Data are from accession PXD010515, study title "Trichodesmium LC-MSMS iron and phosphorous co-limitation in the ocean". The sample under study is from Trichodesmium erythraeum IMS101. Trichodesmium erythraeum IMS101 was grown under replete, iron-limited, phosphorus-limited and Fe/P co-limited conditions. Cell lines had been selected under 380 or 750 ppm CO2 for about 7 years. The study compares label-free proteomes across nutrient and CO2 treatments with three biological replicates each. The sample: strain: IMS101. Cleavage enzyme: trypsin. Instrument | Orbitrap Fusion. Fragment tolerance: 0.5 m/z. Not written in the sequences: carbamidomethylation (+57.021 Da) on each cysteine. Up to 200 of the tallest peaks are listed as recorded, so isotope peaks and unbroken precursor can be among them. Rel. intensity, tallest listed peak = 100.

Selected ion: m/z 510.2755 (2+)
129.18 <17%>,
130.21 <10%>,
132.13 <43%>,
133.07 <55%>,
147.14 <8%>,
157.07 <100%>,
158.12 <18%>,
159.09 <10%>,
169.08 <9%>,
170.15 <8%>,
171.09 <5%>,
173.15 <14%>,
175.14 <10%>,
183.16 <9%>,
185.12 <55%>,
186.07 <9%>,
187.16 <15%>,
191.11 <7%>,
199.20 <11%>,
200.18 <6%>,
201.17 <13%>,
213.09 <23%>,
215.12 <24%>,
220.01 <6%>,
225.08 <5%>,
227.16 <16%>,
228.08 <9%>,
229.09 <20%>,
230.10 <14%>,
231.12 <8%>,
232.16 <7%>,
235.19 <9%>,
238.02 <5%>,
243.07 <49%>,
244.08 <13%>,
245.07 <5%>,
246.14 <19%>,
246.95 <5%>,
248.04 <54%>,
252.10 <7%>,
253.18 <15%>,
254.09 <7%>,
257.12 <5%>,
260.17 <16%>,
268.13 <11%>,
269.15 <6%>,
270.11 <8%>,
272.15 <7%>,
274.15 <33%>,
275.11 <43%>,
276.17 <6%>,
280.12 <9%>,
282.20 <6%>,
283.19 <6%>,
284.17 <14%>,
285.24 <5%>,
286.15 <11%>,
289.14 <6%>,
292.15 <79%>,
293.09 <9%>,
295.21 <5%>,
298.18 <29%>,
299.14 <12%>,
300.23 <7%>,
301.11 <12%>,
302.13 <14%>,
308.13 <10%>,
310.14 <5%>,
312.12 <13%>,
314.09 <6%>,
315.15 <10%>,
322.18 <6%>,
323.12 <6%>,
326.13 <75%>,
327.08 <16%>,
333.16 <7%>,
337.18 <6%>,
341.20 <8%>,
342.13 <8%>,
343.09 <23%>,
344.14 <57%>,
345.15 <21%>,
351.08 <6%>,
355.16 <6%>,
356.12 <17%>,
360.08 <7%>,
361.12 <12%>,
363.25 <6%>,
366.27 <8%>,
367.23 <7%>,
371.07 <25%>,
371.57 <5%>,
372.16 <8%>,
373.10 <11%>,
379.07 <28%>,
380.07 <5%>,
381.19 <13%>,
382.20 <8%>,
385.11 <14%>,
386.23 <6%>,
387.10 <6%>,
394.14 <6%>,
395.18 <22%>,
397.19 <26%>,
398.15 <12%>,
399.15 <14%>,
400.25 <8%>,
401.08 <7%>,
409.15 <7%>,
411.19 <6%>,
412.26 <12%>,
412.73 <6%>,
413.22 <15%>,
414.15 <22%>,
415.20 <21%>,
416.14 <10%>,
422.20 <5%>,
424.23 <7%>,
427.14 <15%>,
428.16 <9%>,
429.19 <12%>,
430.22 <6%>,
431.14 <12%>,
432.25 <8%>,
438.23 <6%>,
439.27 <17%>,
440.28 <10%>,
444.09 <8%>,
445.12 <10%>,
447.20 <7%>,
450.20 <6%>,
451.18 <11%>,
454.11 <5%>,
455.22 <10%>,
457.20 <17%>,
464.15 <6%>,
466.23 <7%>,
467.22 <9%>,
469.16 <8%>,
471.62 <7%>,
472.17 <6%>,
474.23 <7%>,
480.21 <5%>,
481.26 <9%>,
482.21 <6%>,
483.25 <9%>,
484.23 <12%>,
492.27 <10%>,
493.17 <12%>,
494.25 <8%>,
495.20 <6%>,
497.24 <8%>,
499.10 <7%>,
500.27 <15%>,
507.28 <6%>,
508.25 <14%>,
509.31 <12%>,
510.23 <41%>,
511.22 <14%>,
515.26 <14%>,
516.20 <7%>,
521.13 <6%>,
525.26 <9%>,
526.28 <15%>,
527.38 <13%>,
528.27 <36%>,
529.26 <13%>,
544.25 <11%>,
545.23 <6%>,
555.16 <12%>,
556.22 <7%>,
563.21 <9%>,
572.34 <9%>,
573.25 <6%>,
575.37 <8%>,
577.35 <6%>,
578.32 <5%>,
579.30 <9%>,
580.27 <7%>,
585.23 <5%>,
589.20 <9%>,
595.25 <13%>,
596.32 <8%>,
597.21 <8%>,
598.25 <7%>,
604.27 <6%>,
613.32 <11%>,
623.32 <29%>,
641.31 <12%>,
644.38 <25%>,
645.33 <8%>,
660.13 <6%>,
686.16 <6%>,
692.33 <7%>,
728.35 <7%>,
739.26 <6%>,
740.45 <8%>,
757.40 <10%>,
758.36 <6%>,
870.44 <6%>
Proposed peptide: ALLETLSCL (high, 99%)
Formula: C44H78N10O15S; Bond coverage: 6 of 8; Source protein: Dihydropteroate synthase (Tery_0697, Q118E2); Position in protein: 293-301; Protein's organism: Trichodesmium erythraeum; Measured neutral mass: 1018.536 Da
Labelled peaks:
| m/z | ion |
|---|---|
| 132.13 | y1 |
| 292.15 | y2 |
| 379.07 | y3 |
| 492.27 | y4 |
| 185.12 | b2 |
| 298.18 | b3 |
| 528.27 | b5 |
| 641.31 | b6 |
| 728.35 | b7 |
| 274.15 | y2-H2O |
| 361.12 | y3-H2O |
| 474.23 | y4-H2O |
| 623.32 | b6-H2O |
| 870.44 | b8-H2O |
| 157.07 | a2 |
| 270.11 | a3 |
| 380.07 | y3 M+1 |
| 529.26 | b5 M+1 |